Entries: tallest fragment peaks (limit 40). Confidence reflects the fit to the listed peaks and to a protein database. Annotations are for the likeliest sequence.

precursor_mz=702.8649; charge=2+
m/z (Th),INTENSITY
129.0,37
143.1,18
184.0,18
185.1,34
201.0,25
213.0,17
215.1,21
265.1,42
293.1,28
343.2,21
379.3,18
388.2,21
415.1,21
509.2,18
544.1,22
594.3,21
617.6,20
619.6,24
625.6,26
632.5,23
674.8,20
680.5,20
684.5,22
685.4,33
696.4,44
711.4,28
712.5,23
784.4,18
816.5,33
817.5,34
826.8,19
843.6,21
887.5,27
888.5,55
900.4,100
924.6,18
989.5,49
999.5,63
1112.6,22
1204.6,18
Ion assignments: y1 = 185.1; y3 = 415.1; y4 = 544.1; y8 = 900.4; y9 = 999.5; y10 = 1112.6; b2 = 293.1; b3-H2O = 388.2; a2 = 265.1; y7 or b8-H2O = 843.6
Candidates:
- EYIVGLSVETER(+10.01) (prob. 99%)
Share of listed intensity explained: 33% | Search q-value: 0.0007 | From protein: Coatomer subunit alpha (COPA, P53621) | Position in protein: 1059-1070 | Species: Homo sapiens | Order not shown by the fragments: E1-Y2, G5-V8, T10-E11

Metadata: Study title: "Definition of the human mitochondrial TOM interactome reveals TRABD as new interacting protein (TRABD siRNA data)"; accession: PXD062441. Sample organism: Homo sapiens. The study maps the human mitochondrial TOM complex interactome and identifies TRABD as a new interactor. In this dataset, HEK293 cells were treated with TRABD siRNA or non-targeting siRNA, SILAC labelled, and lysates were mixed to measure the effect of TRABD knockdown on the cellular proteome, in four biological replicates with a label switch. The sample: strain: HEK293 Flp-In T-REx; material: whole cell lysate; medium: SILAC DMEM high glucose with 10% dialyzed FBS; time: 72 h after siRNA transfection; silac mix: TRABD siRNA versus non-targeting siRNA. Digestion of the proteins employed trypsin. MS/MS on Orbitrap Ascend, fragmentation by HCD. The fragment scans are low resolution (about ±0.5 m/z).